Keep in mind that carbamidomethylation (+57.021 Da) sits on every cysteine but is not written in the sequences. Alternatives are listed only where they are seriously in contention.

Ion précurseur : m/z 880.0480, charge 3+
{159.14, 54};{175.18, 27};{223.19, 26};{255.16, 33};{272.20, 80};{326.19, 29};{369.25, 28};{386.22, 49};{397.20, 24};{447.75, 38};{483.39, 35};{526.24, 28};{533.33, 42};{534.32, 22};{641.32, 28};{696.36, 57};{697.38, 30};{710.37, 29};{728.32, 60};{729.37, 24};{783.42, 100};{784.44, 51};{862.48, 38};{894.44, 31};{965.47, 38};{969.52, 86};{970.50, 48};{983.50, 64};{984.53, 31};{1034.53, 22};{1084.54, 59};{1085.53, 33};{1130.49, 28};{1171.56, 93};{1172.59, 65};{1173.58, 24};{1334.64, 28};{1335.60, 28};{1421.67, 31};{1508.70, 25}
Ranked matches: {"STHAEDSPSAFSSYSDWSYFNPR": 0.99}
Formula: C117H156N30O41
Calculated monoisotopic mass: 2637.1044 Da
Intensity explained: 86%
Bond coverage: 18 of 22
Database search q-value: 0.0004
Source protein: Mitochondrial SSU ribosomal protein (Tb11.02.0130, Q386Q7)
Position in protein: 514-536
Taxon: Trypanosoma brucei
Measured neutral mass: 2637.122 Da
Peak labels:
{159.14, 54} [imm(W)];{175.18, 27} [y1];{223.19, 26} [?];{255.16, 33} [?];{272.20, 80} [y2];{326.19, 29} [b3];{369.25, 28} [y3-NH3 or a4];{386.22, 49} [y3];{397.20, 24} [b4];{447.75, 38} [?];{483.39, 35} [?];{526.24, 28} [b5];{533.33, 42} [y4];{534.32, 22} [?];{641.32, 28} [b6];{696.36, 57} [y5];{697.38, 30} [y5 iso1];{710.37, 29} [b7-H2O];{728.32, 60} [b7];{729.37, 24} [b7 iso1];{783.42, 100} [y6];{784.44, 51} [y6 iso1];{862.48, 38} [?];{894.44, 31} [b9-H2O];{965.47, 38} [b10-H2O];{969.52, 86} [y7];{970.50, 48} [y7 iso1];{983.50, 64} [b10];{984.53, 31} [b10 iso1];{1034.53, 22} [?];{1084.54, 59} [y8];{1085.53, 33} [y8 iso1];{1130.49, 28} [b11];{1171.56, 93} [y9];{1172.59, 65} [y9 iso1];{1173.58, 24} [?];{1334.64, 28} [y10];{1335.60, 28} [y10 iso1];{1421.67, 31} [y11];{1508.70, 25} [y12]

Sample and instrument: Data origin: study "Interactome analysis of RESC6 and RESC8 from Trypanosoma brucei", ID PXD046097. Organism(s): Trypanosoma brucei. The proteins underwent trypsin digestion. Fragment spectra were generated by HCD and measured on Orbitrap Fusion Lumos. Fragment m/z values are accurate only to about 0.5.